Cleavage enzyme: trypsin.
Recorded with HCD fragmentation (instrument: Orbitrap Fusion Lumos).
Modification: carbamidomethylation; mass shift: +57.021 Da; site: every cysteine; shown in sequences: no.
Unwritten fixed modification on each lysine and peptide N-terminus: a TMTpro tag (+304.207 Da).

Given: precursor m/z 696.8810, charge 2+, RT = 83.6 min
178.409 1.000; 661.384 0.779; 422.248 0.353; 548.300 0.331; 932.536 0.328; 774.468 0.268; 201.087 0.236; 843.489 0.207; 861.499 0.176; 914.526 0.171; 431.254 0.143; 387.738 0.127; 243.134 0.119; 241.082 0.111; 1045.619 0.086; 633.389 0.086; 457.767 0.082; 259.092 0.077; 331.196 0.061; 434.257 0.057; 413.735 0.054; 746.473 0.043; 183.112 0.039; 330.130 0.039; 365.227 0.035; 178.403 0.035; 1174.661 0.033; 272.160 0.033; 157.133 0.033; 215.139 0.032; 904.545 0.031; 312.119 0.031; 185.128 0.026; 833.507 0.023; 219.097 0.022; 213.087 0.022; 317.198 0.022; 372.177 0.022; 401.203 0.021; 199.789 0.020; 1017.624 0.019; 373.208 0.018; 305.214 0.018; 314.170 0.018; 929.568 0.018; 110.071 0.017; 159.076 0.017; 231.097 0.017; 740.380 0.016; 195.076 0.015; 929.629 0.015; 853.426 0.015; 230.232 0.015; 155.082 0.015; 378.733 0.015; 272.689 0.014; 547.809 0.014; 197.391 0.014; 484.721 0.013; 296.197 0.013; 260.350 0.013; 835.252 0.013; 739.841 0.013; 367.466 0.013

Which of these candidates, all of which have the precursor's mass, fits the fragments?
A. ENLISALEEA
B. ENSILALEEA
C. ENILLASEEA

Best fit: A

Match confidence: 99%
Labelled peaks:
int. AL-CO	157.133
int. SA	159.076
int. AL	185.128
y2-H2O	201.087
int. LE-CO	215.139
y2	219.097
int. EE-CO	231.097
int. EE-H2O	241.082
int. LE	243.134
int. EE	259.092
int. ISA	272.160
cleaved tag	305.214
int. ALE	314.170
y3-H2O	330.130
int. LEE	372.177
int. SALE	401.203
b1	434.257
b2	548.300
a3	633.389
b3	661.384
a4	746.473
b4	774.468
a5	833.507
b5-H2O	843.489
b5	861.499
a6	904.545
b6-H2O	914.526
b6	932.536
a7	1017.624
b7	1045.619
b8	1174.661